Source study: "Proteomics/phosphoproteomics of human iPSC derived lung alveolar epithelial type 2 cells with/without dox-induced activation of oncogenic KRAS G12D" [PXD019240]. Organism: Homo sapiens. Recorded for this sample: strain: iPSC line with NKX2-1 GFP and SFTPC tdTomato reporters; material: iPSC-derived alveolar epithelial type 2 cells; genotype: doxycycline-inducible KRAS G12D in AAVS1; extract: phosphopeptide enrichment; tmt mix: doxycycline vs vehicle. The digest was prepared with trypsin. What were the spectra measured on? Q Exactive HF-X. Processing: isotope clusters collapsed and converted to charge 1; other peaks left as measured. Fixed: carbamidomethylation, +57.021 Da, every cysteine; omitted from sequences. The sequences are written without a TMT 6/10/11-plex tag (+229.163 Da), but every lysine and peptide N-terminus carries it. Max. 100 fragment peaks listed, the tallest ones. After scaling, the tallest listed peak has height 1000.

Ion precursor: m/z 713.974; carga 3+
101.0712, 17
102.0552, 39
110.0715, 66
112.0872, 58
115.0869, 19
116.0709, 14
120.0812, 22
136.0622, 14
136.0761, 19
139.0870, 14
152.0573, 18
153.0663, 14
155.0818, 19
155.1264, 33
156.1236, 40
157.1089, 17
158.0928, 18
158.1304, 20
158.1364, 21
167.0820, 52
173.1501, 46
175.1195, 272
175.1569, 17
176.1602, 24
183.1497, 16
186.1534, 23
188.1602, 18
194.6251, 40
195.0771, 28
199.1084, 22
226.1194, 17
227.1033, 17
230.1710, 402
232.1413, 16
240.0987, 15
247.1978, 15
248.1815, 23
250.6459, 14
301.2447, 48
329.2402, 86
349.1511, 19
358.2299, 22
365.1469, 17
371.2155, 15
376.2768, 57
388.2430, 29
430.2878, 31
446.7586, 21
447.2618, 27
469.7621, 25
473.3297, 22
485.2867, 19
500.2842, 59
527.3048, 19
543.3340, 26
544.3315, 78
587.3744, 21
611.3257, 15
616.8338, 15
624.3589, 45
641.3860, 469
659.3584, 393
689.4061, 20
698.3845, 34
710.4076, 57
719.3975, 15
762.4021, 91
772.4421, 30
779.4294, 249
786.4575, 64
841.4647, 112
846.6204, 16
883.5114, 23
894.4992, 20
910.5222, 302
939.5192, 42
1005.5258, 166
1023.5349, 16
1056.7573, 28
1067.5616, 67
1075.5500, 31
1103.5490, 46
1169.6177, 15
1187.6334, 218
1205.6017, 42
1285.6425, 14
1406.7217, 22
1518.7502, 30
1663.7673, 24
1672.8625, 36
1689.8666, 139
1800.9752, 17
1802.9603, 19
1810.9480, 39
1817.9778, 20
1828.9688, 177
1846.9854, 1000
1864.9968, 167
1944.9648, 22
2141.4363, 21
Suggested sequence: VTNDIS(ph)PES(ph)S(ph)PGVGRR - 0.95
Mods: phosphorylation on S6, phosphorylation on S9 and phosphorylation on S10
Calculated monoisotopic mass: 2138.9003 Da
Backbone bonds with an ion: 8 of 15
Organism: Homo sapiens
Residues the ladder does not order: S6-S10, P11-V13, G14-R15
Peaks accounted for: [(175.1195, "y1"), (388.2430, "y3"), (194.6251, "y3^2+"), (641.3860, "y6"), (329.2402, "b1"), (430.2878, "b2"), (544.3315, "b3"), (659.3584, "b4"), (772.4421, "b5"), (157.1089, "y1-H2O"), (158.0928, "y1-NH3"), (371.2155, "y3-NH3"), (624.3589, "y6-NH3"), (710.4076, "y7-H3PO4"), (527.3048, "b3-NH3"), (841.4647, "b6-H3PO4"), (1067.5616, "b8-H3PO4"), (301.2447, "a1"), (102.0552, "imm E"), (112.0872, "imm R-NH3"), (230.1710, "cleaved tag")]